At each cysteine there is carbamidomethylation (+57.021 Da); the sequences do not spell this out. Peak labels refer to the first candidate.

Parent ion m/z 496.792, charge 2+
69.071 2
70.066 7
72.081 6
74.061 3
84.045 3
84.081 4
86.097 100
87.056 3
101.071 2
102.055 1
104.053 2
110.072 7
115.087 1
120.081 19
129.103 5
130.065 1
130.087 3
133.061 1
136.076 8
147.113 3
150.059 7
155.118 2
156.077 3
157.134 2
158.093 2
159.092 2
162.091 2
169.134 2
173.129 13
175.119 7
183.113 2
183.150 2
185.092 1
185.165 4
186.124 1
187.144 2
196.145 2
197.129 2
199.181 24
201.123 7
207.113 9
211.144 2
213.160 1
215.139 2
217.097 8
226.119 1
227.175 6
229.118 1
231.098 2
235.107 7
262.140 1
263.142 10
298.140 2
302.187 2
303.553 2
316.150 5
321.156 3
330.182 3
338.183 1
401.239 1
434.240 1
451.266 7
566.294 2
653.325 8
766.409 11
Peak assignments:
86.097  L/I immonium
136.076  Y immonium
158.093  y1-17
173.129  int. LS-28
175.119  y1
183.113  int. LS-18
199.181  a2
201.123  int. LS
227.175  b2
229.118  int. DL
298.140  int. LSD-18
316.150  int. LSD
321.156  y2-17
338.183  y2
434.240  y3-17
451.266  y3
566.294  y4
653.325  y5
766.409  y6
Peptide call: LILSDLYR
Confidence in the match: high
Mods: none
Calculated monoisotopic mass: 991.5702 Da
Intensity explained: 57%
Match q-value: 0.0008
Termini: one end was not made by the enzyme
Order not fixed by the main ion series: none

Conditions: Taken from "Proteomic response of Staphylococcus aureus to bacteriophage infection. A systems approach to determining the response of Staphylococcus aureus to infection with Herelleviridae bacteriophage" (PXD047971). Species: Staphylococcus aureus. Sample details: strain: SA191REV (sequence type 239); material: cells; medium: LB. The peptides result from digestion with trypsin. For these measurements the instrument was Q Exactive HF.